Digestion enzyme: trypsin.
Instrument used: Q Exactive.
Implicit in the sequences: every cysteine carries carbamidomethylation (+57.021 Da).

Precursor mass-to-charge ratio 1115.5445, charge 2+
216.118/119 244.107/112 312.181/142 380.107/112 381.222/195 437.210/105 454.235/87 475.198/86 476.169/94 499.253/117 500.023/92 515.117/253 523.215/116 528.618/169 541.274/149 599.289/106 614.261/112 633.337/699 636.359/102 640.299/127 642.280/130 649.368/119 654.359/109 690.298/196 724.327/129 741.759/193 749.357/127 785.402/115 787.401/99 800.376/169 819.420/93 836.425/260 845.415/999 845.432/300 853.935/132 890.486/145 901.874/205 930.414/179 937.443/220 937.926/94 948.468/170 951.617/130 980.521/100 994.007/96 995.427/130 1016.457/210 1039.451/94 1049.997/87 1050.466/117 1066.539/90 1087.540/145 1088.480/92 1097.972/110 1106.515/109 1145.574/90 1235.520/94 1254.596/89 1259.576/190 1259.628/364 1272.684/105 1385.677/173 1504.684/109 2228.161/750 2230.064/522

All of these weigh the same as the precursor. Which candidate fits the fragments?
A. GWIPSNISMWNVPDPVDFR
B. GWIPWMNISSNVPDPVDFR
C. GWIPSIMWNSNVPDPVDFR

Option C. b and y ions matched: 8 for A, 8 for B and 11 for C.

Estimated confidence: almost certain, 99%
Peak annotations:
  244.107 b2
  437.210 y3
  541.274 b5
  633.337 y5
  636.359 b6-H2O
  654.359 b6
  785.402 b7
  845.415 y7
  937.443 y16(2+)
  994.007 y17(2+)
  1106.515 precursor-H2O(2+)
  1145.574 y10
  1385.677 b12
  2230.064 precursor